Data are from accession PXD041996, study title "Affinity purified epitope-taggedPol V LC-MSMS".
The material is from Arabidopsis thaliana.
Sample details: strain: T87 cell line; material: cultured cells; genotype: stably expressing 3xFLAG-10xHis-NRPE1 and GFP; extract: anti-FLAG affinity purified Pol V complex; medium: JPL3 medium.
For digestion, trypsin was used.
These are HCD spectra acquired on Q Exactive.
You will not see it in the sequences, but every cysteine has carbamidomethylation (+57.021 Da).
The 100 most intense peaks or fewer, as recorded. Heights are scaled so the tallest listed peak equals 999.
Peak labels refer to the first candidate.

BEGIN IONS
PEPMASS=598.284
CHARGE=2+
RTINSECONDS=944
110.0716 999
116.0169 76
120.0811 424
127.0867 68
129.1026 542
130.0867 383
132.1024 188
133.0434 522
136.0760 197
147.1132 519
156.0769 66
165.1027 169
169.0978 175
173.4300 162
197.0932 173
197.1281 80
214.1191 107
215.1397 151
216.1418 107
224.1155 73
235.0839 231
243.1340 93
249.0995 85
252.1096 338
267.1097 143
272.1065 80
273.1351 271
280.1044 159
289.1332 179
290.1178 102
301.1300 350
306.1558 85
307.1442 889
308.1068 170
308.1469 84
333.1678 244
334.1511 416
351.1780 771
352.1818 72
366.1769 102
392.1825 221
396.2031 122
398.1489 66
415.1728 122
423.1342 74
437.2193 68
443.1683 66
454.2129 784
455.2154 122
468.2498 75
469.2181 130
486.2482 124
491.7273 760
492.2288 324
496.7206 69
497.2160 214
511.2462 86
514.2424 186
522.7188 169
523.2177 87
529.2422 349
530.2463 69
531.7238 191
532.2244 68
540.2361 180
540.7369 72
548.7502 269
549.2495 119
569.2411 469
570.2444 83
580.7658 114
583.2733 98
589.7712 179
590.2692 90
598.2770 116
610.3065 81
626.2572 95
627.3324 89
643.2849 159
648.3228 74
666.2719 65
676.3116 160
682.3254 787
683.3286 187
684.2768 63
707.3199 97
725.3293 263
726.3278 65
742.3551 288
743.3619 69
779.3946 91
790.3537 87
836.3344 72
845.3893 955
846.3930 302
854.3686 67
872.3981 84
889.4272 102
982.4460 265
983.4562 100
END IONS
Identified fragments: H immonium (110.0716), F immonium (120.0811), y1-H2O (129.1026), y1-NH3 (130.0867), C(cam) immonium (133.0434), Y immonium (136.0760), y1 (147.1132), b2-NH3 (197.0932), b2 (214.1191), int. NH-CO (224.1155), int. NH (252.1096), int. HY-CO (273.1351), y2-H2O (289.1332), y2-NH3 (290.1178), int. HY (301.1300), y2 (307.1442), int. FC (308.1068), y2 isotope (308.1469), b3-H2O (333.1678), b3-NH3 (334.1511), b3 (351.1780), b3 isotope (352.1818), int. YLD (392.1825), int. NHY (415.1728), int. DFC (423.1342), y3 (454.2129), y3 isotope (455.2154), a4 (486.2482), y7(2+) (491.7273), y7(2+) isotope (492.2288), b4-NH3 (497.2160), b4 (514.2424), int. HYLD (529.2422), int. HYLD isotope (530.2463), y8-NH3(2+) (540.2361), y8-NH3(2+) isotope (540.7369), y8(2+) (548.7502), y8(2+) isotope (549.2495), y4 (569.2411), y4 isotope (570.2444), prec-NH3(2+) (589.7712), prec-NH3(2+) isotope (590.2692), b5-NH3 (610.3065), b5 (627.3324), y5 (682.3254), y5 isotope (683.3286), b6-NH3 (725.3293), b6-NH3 isotope (726.3278), b6 (742.3551), b6 isotope (743.3619), y6 (845.3893), y6 isotope (846.3930), b7-NH3 (872.3981), b7 (889.4272), y7 (982.4460), y7 isotope (983.4562)
Call: VNHYLDFCK
Probability correct: 99%
Close rivals: n/a
Elemental formula: C54H78N14O15S | Monoisotopic mass: 1194.5492 Da | Explained intensity: 77% | Bonds covered: 8 of 8